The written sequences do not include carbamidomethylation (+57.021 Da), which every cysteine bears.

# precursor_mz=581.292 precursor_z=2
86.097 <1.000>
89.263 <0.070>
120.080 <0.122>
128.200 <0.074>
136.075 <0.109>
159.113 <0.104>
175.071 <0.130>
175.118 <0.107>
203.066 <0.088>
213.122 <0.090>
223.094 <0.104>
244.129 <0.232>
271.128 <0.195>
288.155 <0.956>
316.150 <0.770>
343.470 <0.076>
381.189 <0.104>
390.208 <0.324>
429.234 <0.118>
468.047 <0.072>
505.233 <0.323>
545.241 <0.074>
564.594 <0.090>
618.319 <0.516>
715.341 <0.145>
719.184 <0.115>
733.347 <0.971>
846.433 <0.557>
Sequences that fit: unknown
Measured neutral mass: 1160.569 Da

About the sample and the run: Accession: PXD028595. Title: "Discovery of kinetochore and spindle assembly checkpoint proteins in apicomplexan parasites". The sample derives from Plasmodium berghei anka. Sample details: strain: ANKA; extract: immunoprecipitation (on-bead digest). Run on Q Exactive HF.